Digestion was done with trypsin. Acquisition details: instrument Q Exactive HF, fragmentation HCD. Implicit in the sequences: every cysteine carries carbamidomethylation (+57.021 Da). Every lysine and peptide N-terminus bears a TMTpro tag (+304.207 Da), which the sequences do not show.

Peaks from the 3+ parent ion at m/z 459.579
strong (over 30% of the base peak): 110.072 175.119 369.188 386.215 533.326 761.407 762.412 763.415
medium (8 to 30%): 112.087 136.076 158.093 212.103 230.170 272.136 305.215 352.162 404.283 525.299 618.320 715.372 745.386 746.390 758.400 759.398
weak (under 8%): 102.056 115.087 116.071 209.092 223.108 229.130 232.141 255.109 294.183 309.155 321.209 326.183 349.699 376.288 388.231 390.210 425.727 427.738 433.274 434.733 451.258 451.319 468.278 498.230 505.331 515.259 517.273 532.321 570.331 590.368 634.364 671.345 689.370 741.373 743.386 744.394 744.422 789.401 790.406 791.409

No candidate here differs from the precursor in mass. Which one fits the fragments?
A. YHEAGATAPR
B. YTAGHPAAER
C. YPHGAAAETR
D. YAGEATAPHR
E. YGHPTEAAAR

Option: E; peptide: YGHPTEAAAR. In terms of matched b and y ions, the counts are 2 for A, 3 for B, 4 for C, 2 for D and 7 for E.

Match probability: 0.99
Peak identities: 175.12: y1, 388.23: y4, 517.27: y5, 618.32: y6, 715.37: y7, 468.28: b1, 525.30: b2, 158.09: y1-NH3, 229.13: y2-NH3, 634.36: a3, 102.06: Imm-E, 110.07: Imm-H, 112.09: Imm-R-NH3, 136.08: Imm-Y, 305.22: cleaved tag